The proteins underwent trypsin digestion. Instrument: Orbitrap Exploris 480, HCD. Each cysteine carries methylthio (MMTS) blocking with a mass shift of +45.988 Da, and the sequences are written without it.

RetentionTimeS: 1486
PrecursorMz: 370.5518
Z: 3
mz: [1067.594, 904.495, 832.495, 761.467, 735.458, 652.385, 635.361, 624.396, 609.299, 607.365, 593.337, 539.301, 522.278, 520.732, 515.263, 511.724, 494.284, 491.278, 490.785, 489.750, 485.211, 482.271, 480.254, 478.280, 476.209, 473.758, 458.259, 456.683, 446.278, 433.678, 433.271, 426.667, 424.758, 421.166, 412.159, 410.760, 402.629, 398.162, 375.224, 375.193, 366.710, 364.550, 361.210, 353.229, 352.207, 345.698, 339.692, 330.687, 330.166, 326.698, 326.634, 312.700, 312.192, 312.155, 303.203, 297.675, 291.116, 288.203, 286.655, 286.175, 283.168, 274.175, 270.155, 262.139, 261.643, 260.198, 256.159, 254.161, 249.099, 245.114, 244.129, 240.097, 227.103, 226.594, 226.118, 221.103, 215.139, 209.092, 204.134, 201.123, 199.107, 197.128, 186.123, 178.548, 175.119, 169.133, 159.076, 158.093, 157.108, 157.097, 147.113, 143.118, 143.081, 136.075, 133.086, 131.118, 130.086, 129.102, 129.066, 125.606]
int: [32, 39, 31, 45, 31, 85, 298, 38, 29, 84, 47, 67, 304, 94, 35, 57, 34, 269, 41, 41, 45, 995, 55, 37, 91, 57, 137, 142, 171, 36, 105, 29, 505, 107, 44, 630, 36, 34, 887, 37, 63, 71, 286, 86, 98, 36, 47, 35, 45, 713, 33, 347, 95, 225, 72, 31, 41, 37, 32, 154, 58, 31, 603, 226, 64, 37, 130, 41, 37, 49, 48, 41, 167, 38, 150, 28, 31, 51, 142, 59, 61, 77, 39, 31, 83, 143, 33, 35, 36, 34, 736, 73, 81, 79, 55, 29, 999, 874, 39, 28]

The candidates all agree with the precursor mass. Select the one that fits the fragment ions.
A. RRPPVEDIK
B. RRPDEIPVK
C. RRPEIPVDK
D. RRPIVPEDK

C, which is RRPEIPVDK. Number of matched b and y ions: 6 for A, 3 for B, 13 for C and 5 for D.

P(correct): 99%
What each peak is: y1 147.113, y2 262.139, y3 361.210, y4 458.259, y5++ 286.175, b2++ 157.108, b4 539.301, b4++ 270.155, b5 652.385, b5++ 326.698, b6++ 375.224, b7++ 424.758, b8++ 482.271, y1-H2O 129.102, y1-NH3 130.086, y2-H2O 244.129, y2-NH3 245.114, b4-NH3 522.278, b4-NH3++ 261.643, b5-NH3 635.361, b6-NH3++ 366.710, b8-NH3++ 473.758, a5 624.396, precursor-H2O+++ 364.550, PV-CO internal 169.133, PV internal 197.128, PE-CO internal 199.107, PE-H2O internal 209.092, PE internal 227.103, RP internal 254.161, PVD internal 312.155